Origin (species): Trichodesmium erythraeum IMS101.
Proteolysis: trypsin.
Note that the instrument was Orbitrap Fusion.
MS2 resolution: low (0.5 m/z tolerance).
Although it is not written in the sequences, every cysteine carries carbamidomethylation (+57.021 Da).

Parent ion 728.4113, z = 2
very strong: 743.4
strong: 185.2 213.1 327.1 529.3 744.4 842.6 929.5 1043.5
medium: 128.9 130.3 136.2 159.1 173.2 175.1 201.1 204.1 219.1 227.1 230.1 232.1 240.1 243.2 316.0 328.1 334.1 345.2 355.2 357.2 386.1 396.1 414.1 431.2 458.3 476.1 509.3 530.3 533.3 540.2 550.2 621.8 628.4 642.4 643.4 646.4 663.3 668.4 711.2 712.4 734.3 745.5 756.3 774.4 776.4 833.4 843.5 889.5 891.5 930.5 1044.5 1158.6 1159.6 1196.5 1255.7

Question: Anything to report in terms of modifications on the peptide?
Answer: No.

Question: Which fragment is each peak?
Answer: y1 +R at 175.1, y2 +G at 232.1, y3 +L at 345.2, y4 +I at 458.3, y5 +A at 529.3, y6 +L at 642.4, y7 +T at 743.4, y8 +V at 842.6, y9 +S at 929.5, y10 +N at 1043.5, y11 +D at 1158.6, y12 +P at 1255.7, y12^2 at 628.4, b2 +LS at 201.1, y3-H2O at 327.1, b5-H2O at 509.3, a2 at 173.2, y5 iso1 at 530.3, y6 iso1 at 643.4, y7 iso1 at 744.4, y8 iso1 at 843.5, y9 iso1 at 930.5, y10 iso1 at 1044.5, y11 iso1 at 1159.6

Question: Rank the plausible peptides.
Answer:
1. LSPDNSVTLAILGR (confidence 99%)

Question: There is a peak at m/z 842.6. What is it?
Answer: m/z 842.6 represents y8, namely the last 8 residues (VTLAILGR), charge 1+.

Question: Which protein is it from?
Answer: Cyclic nucleotide-binding protein (Tery_1037, Q117B5), residues 63 to 76.

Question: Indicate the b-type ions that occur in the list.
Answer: b2.

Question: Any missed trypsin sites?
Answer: Zero missed sites.